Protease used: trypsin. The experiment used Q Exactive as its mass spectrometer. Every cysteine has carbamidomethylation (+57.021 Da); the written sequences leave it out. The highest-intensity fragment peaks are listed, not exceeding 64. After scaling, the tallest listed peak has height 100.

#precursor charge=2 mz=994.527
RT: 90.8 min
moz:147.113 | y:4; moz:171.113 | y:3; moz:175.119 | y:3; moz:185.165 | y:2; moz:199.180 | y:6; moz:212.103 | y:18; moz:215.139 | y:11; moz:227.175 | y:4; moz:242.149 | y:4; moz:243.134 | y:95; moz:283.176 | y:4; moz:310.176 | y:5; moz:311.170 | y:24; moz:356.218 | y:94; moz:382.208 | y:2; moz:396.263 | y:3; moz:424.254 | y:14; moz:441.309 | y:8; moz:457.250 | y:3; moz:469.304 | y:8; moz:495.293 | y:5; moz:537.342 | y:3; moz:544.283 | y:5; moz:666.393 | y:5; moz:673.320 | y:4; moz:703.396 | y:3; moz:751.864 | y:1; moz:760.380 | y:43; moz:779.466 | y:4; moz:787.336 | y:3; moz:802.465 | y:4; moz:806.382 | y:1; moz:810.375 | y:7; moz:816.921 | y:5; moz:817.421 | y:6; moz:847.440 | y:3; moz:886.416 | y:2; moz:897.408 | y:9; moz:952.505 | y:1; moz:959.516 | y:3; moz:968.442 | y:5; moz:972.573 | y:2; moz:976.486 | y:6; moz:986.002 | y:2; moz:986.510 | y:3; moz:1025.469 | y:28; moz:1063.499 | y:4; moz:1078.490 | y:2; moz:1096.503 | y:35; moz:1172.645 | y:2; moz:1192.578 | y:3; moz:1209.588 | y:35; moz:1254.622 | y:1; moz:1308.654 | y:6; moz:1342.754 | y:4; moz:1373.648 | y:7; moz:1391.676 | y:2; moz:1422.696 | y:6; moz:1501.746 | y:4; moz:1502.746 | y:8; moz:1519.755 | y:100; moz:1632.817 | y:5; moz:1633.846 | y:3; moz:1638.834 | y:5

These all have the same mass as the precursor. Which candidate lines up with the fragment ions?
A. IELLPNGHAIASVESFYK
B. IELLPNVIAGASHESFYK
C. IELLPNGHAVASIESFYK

Candidate B. Matches among the b and y ions: 14 for A, 20 for B and 14 for C.

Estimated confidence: 0.99
Peak annotations: 1519.755 -> y14, 243.134 -> b2, 356.218 -> b3, 760.380 -> y14++, 1096.503 -> y10, 1209.588 -> y11, 1025.469 -> y9, 311.170 -> int(PNV), 212.103 -> int(PN), 424.254 -> int(LPNV), 215.139 -> a2, 897.408 -> y7, 441.309 -> a4, 469.304 -> b4, 1502.746 -> y14-H2O 13C, 810.375 -> y6, 817.421 -> y15++ 13C, 1422.696 -> y13, 1308.654 -> y12, 199.180 -> int(LL-CO), 968.442 -> y8, 816.921 -> y15++, 310.176 -> y2, 544.283 -> y4, 495.293 -> int(PNVIA), 1501.746 -> y14-H2O, 779.466 -> b7, 673.320 -> y5, 147.113 -> y1, 227.175 -> int(LL), 242.149 -> int(IAG), 457.250 -> y3, 1078.490 -> y10-H2O, 751.864 -> y14-NH3++